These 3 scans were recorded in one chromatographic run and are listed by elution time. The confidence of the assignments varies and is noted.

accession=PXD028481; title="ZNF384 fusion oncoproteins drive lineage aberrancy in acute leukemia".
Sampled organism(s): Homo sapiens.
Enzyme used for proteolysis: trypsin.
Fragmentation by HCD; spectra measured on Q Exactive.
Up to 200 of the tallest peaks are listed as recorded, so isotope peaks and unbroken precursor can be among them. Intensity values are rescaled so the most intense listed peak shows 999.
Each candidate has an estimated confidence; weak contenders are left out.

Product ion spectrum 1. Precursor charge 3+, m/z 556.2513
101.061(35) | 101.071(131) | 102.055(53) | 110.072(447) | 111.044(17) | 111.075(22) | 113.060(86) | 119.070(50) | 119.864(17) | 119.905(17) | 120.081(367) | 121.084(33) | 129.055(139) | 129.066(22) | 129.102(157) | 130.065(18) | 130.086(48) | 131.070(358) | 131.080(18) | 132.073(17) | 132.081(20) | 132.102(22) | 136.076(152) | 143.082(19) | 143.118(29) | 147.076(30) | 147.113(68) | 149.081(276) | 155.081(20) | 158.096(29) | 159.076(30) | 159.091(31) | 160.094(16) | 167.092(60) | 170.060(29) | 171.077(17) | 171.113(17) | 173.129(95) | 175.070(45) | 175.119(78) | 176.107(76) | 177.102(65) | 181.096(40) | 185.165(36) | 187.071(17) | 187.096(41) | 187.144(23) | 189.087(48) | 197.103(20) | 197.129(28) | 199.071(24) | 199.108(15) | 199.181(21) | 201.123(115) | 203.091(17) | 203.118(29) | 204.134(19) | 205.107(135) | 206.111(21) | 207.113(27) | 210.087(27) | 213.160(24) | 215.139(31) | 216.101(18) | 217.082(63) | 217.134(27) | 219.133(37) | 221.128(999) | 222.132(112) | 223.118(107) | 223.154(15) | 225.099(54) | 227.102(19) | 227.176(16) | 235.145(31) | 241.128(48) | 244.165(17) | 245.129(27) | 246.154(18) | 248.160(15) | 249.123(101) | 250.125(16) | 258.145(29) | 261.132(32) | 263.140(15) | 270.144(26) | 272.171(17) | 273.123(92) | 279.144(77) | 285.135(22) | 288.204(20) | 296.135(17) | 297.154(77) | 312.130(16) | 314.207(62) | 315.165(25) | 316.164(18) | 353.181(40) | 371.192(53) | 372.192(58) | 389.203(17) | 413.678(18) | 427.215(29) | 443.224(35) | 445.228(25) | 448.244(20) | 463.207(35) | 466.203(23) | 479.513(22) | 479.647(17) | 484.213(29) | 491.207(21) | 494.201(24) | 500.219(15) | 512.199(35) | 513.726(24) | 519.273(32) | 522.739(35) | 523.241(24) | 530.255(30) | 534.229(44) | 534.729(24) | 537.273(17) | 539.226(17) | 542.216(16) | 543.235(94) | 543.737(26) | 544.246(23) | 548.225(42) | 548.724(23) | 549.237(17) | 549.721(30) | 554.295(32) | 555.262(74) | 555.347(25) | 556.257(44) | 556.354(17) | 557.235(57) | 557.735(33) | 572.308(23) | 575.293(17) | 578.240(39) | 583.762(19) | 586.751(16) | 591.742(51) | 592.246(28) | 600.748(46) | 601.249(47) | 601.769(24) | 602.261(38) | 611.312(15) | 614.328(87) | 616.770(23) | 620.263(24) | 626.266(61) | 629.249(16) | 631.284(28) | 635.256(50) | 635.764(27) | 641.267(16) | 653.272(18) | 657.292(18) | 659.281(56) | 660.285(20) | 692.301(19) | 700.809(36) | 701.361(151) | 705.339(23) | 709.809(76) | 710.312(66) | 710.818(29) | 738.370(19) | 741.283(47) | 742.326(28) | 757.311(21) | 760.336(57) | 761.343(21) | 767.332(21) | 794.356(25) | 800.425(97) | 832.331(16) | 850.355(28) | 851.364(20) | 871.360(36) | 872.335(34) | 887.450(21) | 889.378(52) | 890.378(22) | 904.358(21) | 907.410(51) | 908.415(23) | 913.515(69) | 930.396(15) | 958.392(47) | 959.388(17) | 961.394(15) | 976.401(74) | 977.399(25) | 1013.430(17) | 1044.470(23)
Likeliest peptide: TFSEGTHFTESHSSL
Reliability: 0.85
Elemental formula: C72H103N19O27
Calculated mass: 1665.7271 Da
Share of listed intensity explained: 30%
Bonds covered: 8 of 14
Taxon: Homo sapiens
Cleavage: one end was not made by the enzyme
Order taken from the database: T1-F2, S3-E4, G5-T6, F8-E10, H12-S13
Fragment ions: 102.06 imm E, 110.07 imm H, 111.08 imm H 13C, 120.08 imm F, 121.08 imm F 13C, 132.10 y1, 201.12 y2-H2O, 219.13 y2, 221.13 a2, 222.13 a2 13C, 249.12 b2, 250.13 b2 13C, 296.14 internal GTH, 312.13 internal SHS, 443.22 y4, 522.74 y9++, 523.24 y9++ 13C, 530.26 y5, 601.77 y11++, 657.29 y12-H2O++, 700.81 y13-H2O++, 709.81 y13++, 710.31 y13++ 13C, 710.82 y13++ 13C2, 889.38 b8-H2O, 890.38 b8-H2O 13C, 907.41 y8, 908.42 y8 13C, 1044.47 y9

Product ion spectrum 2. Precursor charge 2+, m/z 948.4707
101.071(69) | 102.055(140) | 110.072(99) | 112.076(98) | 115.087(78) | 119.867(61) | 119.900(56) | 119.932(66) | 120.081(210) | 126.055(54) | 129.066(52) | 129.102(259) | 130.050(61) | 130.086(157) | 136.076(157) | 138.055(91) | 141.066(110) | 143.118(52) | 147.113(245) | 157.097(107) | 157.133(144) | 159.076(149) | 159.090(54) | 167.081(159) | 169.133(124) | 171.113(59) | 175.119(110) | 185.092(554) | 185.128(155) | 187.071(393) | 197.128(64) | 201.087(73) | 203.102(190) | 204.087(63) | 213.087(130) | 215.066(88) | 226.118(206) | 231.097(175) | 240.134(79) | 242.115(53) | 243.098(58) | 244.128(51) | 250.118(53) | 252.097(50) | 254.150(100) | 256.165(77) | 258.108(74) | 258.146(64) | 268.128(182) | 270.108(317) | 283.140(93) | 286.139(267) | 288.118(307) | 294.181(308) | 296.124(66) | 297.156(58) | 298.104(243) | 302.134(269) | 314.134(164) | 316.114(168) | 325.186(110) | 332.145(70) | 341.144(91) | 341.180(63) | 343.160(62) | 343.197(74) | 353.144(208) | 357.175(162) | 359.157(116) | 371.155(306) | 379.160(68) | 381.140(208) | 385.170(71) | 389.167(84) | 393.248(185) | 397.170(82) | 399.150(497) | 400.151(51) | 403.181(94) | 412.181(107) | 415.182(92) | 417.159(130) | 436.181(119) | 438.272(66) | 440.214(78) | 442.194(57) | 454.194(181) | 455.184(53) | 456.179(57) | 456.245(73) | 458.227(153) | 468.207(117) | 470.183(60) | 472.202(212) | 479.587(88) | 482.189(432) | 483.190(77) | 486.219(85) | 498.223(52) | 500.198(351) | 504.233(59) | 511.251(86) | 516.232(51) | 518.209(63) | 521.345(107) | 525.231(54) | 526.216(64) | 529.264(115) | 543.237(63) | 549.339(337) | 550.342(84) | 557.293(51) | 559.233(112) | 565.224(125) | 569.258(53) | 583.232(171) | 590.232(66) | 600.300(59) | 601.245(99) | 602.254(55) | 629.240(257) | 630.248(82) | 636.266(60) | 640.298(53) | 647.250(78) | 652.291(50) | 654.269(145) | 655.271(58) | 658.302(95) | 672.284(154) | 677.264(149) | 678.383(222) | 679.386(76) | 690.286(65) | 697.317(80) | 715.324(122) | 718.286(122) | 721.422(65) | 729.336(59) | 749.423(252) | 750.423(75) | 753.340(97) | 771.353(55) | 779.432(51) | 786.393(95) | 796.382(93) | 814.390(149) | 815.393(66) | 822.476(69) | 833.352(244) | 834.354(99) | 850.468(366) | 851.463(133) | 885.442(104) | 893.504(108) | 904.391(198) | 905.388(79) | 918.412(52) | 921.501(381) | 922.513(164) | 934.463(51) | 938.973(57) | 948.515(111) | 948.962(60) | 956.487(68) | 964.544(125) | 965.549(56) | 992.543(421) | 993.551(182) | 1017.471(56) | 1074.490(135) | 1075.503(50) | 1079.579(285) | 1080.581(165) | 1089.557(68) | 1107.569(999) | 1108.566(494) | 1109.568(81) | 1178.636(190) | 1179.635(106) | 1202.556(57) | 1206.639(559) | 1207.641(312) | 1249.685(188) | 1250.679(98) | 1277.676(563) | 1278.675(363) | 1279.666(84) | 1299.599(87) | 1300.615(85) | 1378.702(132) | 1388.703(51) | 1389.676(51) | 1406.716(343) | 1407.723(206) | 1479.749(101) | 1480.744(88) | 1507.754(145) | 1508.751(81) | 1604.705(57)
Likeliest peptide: GETTTEAVDAATAEK(fo)VFK
Reliability: 0.90
Elemental formula: C81H130N20O32
Calculated mass: 1894.9160 Da
Share of listed intensity explained: 51%
Bonds covered: 16 of 17
Taxon: Streptococcus sp.
Order taken from the database: G1-E2
Fragment ions: 102.06 imm E, 120.08 imm F, 129.10 y1-H2O, 130.09 y1-NH3, 143.12 internal AV-CO, 147.11 y1, 159.08 a2, 171.11 internal AV, 185.09 internal TT-H2O, 187.07 b2, 201.09 internal EA, 203.10 internal TT, 213.09 internal ET-H2O, 226.12 internal AAT-H2O, 231.10 internal ET, 244.13 internal AAT, 256.17 internal K(fo)V, 258.11 internal DAA, 258.15 internal EK(fo)-CO, 268.13 internal EK(fo)-H2O, 270.11 b3-H2O, 286.14 internal EK(fo), 288.12 b3, 294.18 y2, 302.13 internal TEA, 314.13 internal ETT-H2O, 332.15 internal ETT, 357.18 internal AEK(fo), 359.16 internal DAAT, 371.16 b4-H2O, 389.17 b4, 393.25 y3, 403.18 internal TTEA, 415.18 internal EAVD, 456.25 internal AEK(fo)V, 458.23 internal TAEK(fo), 472.20 b5-H2O, 549.34 y4, 550.34 y4 13C, 601.25 b6-H2O, 602.25 b6-H2O 13C, 672.28 b7-H2O, 678.38 y5, 679.39 y5 13C, 690.29 b7, 749.42 y6, 750.42 y6 13C, 771.35 b8-H2O, 850.47 y7, 904.39 b9, 905.39 b9 13C, 921.50 y8, 922.51 y8 13C, 992.54 y9, 993.55 y9 13C, 1089.56 y10-H2O, 1107.57 y10, 1108.57 y10 13C, 1109.57 y10 13C2, 1206.64 y11, 1207.64 y11 13C, 1277.68 y12, 1278.68 y12 13C, 1388.70 y13-H2O, 1389.68 y13-NH3, 1406.72 y13, 1407.72 y13 13C, 1507.75 y14, 1508.75 y14 13C

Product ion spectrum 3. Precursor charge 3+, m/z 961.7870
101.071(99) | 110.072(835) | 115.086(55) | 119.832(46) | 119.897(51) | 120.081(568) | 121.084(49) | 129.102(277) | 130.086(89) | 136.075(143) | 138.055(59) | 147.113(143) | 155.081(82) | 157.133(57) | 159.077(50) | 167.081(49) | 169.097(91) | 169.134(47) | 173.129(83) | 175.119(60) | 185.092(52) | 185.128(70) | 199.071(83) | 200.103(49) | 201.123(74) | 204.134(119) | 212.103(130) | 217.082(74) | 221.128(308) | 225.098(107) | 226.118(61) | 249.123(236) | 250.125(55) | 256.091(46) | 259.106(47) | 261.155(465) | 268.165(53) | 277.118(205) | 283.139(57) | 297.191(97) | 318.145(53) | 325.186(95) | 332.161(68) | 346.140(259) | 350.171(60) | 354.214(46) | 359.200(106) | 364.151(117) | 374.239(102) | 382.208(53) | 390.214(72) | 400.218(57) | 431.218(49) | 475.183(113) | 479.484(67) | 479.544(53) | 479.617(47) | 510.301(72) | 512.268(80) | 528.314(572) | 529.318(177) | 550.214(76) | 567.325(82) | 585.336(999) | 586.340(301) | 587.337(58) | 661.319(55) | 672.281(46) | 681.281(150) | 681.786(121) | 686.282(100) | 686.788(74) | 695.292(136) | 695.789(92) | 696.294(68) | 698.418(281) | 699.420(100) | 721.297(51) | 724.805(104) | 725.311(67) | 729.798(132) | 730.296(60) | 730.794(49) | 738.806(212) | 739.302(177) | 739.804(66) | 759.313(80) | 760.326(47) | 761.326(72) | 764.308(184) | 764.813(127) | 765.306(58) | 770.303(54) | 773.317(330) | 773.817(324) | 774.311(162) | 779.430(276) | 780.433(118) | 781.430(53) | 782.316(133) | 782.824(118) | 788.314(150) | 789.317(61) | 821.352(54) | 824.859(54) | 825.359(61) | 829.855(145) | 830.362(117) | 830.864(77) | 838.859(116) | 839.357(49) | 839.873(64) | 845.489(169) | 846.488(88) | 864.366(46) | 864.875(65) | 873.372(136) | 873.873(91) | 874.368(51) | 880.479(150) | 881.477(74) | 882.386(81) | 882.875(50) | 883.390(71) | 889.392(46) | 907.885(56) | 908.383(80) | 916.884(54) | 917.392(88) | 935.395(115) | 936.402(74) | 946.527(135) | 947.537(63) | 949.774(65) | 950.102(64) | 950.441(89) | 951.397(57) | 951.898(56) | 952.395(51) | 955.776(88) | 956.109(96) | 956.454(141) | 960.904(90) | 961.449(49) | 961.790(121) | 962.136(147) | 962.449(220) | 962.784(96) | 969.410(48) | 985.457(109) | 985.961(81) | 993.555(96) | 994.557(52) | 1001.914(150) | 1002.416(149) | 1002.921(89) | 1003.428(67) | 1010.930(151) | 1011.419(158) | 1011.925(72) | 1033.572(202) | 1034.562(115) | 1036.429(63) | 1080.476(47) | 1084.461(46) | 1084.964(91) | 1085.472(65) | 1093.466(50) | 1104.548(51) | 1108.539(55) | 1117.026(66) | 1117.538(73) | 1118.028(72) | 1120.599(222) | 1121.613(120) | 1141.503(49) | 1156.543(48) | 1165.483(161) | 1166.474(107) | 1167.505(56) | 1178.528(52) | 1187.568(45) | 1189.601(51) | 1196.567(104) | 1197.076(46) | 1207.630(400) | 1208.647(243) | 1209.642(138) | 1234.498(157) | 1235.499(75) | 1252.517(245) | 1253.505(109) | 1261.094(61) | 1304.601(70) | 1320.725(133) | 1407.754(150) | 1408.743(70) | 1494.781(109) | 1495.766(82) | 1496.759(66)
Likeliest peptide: (fo)-TFSEGTHFTESHSSLSSSTFLGPGLGGK
Reliability: 0.75
Could also be: T(fo)FSEGTHFTESHSSLSSSTFLGPGLGGK 0.05
Positional isomers that this scan does not fully resolve.
Taxon: Homo sapiens
Fragment ions (best match): 110.07 imm H, 120.08 imm F, 121.08 imm F 13C, 129.10 y1-H2O, 130.09 y1-NH3, 147.11 y1, 155.08 internal GP, 159.08 internal GT, 173.13 internal SL-CO, 199.07 internal SE-H2O, 201.12 internal SL, 204.13 y2, 212.10 internal GPG, 217.08 internal SE, 225.10 internal SH, 249.12 a2, 250.13 a2 13C, 259.11 b2-H2O, 261.16 y3, 268.17 internal LGP, 277.12 b2, 325.19 internal LGPG, 346.14 b3-H2O, 364.15 b3, 374.24 y4, 382.21 internal PGLGG, 475.18 b4-H2O, 528.31 y6, 529.32 y6 13C, 550.21 b5, 585.34 y7, 586.34 y7 13C, 686.28 b12-H2O++, 686.79 b12-H2O++ 13C, 695.29 b12++, 695.79 b12++ 13C, 696.29 b12++ 13C2, 698.42 y8, 699.42 y8 13C, 729.80 b13-H2O++, 730.30 b13-H2O++ 13C, 730.79 b13-H2O++ 13C2, 738.81 b13++, 739.30 b13++ 13C, 739.80 b13++ 13C2, 760.33 a7, 770.30 b7-H2O, 773.32 b14-H2O++, 773.82 b14-H2O++ 13C, 782.32 b14++, 782.82 b14++ 13C, 788.31 b7, 789.32 b7 13C, 829.86 b15-H2O++, 830.36 b15-H2O++ 13C, 830.86 b15-H2O++ 13C2, 838.86 b15++, 839.36 b15++ 13C, 845.49 y9, 846.49 y9 13C, 873.37 b16-H2O++, 873.87 b16-H2O++ 13C, 874.37 b16-H2O++ 13C2, 882.39 b16++, 916.88 b17-H2O++, 917.39 b8-H2O, 935.40 b8, 936.40 b8 13C, 946.53 y10, 947.54 y10 13C, 955.78 parent-H2O+++, 956.11 parent-H2O+++ 13C, 961.79 parent+++, 969.41 b18++, 1010.93 b19-H2O++, 1033.57 y11, 1036.43 b9, 1084.46 b20-H2O++, 1084.96 b20-H2O++ 13C, 1085.47 b20-H2O++ 13C2, 1093.47 b20++, 1108.54 y22-NH3++, 1120.60 y12, 1165.48 b10, 1178.53 b22++, 1187.57 y24-NH3++, 1189.60 y13-H2O, 1207.63 y13, 1234.50 b11-H2O, 1235.50 b11-H2O 13C, 1252.52 b11, 1320.73 y14, 1407.75 y15, 1494.78 y16